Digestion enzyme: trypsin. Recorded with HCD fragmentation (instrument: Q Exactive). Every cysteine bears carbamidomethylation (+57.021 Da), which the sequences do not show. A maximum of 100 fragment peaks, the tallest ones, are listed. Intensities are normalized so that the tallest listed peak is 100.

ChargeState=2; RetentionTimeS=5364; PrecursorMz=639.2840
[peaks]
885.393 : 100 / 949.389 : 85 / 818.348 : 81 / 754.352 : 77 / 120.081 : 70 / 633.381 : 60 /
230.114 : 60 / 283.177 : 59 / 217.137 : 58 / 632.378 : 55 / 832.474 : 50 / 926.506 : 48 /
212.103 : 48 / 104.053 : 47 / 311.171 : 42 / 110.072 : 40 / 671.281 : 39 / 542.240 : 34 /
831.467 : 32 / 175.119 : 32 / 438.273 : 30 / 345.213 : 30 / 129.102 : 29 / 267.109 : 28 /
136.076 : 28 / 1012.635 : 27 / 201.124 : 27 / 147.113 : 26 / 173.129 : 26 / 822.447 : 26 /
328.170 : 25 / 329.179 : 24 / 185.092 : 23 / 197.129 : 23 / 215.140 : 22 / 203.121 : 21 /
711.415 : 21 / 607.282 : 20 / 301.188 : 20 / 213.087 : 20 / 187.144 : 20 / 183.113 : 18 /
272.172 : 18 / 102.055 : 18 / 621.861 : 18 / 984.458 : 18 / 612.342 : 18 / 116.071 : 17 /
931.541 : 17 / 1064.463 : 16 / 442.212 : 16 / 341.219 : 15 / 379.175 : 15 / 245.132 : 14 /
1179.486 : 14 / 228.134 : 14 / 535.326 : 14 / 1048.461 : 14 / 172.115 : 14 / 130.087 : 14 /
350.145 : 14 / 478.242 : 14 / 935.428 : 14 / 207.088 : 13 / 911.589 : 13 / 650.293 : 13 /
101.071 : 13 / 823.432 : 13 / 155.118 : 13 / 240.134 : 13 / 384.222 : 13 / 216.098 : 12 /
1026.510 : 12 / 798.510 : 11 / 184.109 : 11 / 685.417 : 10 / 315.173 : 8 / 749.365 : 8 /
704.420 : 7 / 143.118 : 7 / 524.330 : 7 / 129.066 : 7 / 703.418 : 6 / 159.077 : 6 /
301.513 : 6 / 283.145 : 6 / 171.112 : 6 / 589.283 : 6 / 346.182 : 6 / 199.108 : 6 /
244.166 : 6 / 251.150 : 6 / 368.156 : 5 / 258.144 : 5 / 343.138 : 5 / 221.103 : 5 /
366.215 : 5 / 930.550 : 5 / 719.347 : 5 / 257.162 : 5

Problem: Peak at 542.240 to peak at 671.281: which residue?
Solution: A gap of 129.041 fits glutamate (E), residue mass 129.043.

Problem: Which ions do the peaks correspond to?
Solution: 101.071: a2; 102.055: imm E; 104.053: imm M; 120.081: imm F; 129.066: b2; 136.076: imm Y; 175.119: y1; 212.103: b3-H2O; 230.114: b3; 240.134: int GTV-H2O; 258.144: int GTV; 301.188: a4; 311.171: b4-H2O; 329.179: b4; 379.175: y3; 442.212: b5-H2O; 478.242: y4-CH4SO; 542.240: y4; 589.283: b6-H2O; 607.282: b6; 671.281: y5; 754.352: y6-CH4SO; 818.348: y6; 885.393: y7-CH4SO; 949.389: y7; 984.458: y8-CH4SO; 1048.461: y8

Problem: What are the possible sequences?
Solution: AGTVMFEYGM(ox)R, 0.99

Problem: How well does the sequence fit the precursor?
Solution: By calculation the m/z is 639.2863, which means an error of -3.6 ppm.